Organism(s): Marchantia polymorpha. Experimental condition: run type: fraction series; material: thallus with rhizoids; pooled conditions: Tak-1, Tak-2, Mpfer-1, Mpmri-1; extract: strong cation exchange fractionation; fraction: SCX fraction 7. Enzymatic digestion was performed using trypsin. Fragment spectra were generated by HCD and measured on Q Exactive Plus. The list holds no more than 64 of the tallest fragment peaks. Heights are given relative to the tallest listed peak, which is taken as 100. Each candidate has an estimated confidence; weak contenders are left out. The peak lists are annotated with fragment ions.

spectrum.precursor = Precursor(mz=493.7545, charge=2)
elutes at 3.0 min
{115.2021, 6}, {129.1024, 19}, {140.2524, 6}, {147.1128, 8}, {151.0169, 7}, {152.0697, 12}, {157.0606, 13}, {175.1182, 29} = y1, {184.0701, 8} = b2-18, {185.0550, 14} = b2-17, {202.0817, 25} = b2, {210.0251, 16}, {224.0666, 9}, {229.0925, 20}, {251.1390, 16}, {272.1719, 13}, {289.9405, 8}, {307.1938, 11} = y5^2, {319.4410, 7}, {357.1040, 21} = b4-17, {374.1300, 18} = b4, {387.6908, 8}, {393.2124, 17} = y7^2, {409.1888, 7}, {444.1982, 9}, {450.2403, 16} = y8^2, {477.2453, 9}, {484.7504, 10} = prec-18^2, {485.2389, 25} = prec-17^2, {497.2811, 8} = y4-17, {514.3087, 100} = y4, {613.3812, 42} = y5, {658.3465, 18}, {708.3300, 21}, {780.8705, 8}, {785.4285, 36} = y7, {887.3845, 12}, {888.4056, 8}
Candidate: SNGDVPNKR [very high, 99%]
Formula: C39H67N15O15; Error: +0.3 ppm; Cleavages seen: 5 of 8; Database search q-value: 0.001; Protein: BAT2 N-terminal domain-containing protein (AXG93_1487s1160, A0A176WN51); Location: 1384-1392; Organism: Marchantia polymorpha; Neutral mass: 985.494 Da